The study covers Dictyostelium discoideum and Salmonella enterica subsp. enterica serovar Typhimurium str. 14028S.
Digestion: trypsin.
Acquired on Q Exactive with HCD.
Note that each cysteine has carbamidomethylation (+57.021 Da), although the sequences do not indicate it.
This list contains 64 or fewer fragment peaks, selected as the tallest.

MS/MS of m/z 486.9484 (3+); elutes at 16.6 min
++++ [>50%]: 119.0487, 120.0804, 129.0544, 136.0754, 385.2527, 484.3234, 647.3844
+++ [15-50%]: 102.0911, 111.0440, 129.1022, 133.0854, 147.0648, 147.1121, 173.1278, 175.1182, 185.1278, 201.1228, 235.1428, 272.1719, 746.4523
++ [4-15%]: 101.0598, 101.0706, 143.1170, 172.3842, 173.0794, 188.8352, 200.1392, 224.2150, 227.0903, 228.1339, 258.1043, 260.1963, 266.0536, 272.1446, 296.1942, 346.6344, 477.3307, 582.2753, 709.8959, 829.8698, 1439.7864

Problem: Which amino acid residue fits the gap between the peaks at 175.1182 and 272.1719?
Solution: Between the peaks lies a gap of 97.0537, matching proline (P), for which the residue mass is 97.0528.

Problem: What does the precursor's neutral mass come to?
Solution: Multiplying (m/z − 1.00728) by 3 gives a neutral mass of 1457.823 Da.

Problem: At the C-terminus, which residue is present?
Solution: Arginine [R].

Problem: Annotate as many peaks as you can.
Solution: 175.1182 -> y1 +R, 272.1719 -> y2 +P, 385.2527 -> y3 +L, 484.3234 -> y4 +V, 647.3844 -> y5 +Y, 746.4523 -> y6 +V, 185.1278 -> b2 +IA, 101.0706 -> Q immonium, 136.0754 -> Y immonium

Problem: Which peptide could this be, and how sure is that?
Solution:
* IAEQASLVYVLPR - very strong

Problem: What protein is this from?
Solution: Glutamate dehydrogenase 2 (glud2, Q54VI3, Dictyostelium discoideum), residues 344 to 356.

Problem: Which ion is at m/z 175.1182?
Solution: The ion at m/z 175.1182 is y1, corresponding to the last residue (R), charge 1+.

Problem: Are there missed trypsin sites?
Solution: Count: 0.